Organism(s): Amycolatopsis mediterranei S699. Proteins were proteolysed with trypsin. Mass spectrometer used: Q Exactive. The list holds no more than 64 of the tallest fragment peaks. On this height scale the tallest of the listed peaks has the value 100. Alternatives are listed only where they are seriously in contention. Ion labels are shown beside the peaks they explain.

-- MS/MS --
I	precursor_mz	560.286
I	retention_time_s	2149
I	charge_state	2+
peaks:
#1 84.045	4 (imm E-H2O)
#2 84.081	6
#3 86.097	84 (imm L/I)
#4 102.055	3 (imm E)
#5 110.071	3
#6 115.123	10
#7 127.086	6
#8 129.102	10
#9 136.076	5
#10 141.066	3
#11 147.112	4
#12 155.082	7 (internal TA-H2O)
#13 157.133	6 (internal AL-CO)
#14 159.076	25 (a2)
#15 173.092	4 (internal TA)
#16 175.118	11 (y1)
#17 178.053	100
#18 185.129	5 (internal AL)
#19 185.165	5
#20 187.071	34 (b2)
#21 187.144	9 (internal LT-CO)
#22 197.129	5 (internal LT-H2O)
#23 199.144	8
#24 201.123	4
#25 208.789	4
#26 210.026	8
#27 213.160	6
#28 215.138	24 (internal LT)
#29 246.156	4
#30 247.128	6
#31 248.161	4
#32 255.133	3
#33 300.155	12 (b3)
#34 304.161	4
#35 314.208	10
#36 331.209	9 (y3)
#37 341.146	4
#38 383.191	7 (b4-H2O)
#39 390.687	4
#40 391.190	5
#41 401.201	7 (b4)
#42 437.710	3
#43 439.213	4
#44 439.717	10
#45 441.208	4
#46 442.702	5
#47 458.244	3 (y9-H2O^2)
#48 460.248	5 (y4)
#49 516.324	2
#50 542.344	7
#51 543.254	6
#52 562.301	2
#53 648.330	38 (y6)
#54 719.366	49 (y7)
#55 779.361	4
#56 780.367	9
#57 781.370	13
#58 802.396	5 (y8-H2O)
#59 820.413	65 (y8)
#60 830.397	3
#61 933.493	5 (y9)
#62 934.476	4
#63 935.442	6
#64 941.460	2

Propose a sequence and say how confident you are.
#1 DALTASTEGVR	confident

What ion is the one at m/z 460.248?
What appears at m/z 460.248 is y4, namely the last 4 residues (EGVR), charge 1+.

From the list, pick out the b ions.
b2, b3 and b4.

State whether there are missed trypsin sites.
It has none.